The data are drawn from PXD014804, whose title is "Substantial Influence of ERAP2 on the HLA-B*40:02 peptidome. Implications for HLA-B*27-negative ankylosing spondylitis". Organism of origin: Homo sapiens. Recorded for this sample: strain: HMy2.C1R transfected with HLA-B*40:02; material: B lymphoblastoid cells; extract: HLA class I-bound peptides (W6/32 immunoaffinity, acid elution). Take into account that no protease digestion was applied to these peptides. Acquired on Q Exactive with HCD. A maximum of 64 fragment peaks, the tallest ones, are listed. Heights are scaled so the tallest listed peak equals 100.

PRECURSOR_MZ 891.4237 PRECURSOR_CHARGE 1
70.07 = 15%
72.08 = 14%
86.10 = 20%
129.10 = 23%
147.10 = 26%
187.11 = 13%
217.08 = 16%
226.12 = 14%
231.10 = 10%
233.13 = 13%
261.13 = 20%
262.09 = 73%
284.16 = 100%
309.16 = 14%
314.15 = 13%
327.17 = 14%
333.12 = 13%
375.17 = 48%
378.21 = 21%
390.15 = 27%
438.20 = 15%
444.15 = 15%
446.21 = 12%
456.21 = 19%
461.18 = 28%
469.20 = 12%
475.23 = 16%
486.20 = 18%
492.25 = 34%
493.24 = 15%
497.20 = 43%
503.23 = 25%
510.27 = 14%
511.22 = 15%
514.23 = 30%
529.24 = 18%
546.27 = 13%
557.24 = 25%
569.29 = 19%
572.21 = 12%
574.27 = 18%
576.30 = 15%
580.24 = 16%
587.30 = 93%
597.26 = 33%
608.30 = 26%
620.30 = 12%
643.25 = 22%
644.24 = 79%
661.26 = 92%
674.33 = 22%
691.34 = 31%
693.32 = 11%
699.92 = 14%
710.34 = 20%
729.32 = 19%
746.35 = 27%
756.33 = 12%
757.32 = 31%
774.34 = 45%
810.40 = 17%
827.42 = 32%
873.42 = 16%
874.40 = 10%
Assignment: AEAGANM(+15.99)IV
Confidence: almost certain, 99%
Close rivals: none close
Mass error: -0.4 ppm
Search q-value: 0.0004
Protein: Ribulose-phosphate 3-epimerase (RPE, Q96AT9)
Residues: 187-195
Taxon: Homo sapiens
Order taken from the database: A1-E2, G4-A5
Fragment annotation:
661.26  b7
644.24  b7-NH3
375.17  internal NM(+15.99)I
774.34  b8
497.20  b6-NH3
492.25  y4
597.26  b7-CH4SO
827.42  prec-CH4SO
691.34  y7
757.32  b8-NH3
514.23  b6
746.35  a8
390.15  internal GANM(+15.99)
674.33  y7-NH3
643.25  b7-H2O
378.21  y3
86.10  imm. L/I
710.34  b8-CH4SO
873.42  prec-H2O
72.08  imm. V
314.15  internal AGAN
333.12  internal ANM(+15.99)
446.21  internal ANM(+15.99)I
756.33  b8-H2O
620.30  y6
874.40  prec-NH3